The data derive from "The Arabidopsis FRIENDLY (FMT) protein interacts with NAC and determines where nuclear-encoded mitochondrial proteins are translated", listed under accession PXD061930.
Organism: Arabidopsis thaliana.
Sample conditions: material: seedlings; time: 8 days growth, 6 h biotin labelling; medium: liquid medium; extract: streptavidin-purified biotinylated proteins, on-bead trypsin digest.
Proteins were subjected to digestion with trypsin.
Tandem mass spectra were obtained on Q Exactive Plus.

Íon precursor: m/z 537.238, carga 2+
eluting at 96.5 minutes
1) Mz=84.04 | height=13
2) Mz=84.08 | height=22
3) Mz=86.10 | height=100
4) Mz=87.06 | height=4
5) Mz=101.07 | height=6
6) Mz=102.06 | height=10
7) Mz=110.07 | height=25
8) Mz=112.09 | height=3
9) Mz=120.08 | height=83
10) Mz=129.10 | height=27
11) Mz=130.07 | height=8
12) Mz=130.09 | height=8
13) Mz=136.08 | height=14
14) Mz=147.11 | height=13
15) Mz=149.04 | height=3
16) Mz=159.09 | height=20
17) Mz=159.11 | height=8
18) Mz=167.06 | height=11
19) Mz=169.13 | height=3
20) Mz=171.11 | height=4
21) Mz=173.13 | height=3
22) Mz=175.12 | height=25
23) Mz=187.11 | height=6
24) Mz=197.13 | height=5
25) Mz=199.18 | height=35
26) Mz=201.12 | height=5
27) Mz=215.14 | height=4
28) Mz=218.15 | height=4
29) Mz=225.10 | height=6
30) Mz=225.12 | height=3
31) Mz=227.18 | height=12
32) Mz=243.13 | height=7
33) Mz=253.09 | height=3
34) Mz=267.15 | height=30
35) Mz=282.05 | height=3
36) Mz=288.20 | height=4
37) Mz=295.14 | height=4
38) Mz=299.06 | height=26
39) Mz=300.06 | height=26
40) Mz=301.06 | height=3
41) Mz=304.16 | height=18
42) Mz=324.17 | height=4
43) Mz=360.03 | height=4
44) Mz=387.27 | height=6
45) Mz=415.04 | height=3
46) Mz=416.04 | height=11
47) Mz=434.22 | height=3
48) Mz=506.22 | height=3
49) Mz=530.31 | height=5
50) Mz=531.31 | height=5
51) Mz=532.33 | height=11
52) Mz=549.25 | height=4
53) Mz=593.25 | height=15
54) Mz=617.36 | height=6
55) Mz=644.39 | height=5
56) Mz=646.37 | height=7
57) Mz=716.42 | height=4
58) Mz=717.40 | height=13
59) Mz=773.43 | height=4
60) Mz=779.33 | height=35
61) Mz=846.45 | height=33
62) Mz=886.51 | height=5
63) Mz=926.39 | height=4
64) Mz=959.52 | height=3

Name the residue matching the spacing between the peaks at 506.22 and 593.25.
For a gap of 87.03, the match is serine (S), with residue mass 87.03.

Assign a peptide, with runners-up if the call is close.
FFWSSDER
Chance of being right: 0.99

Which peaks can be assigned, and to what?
[(84.04, "immonium E-18"), (102.06, "immonium E"), (112.09, "immonium R-17"), (120.08, "immonium F"), (159.09, "immonium W"), (175.12, "y1"), (267.15, "a2"), (295.14, "b2"), (304.16, "y2"), (506.22, "y4"), (593.25, "y5"), (779.33, "y6"), (926.39, "y7")]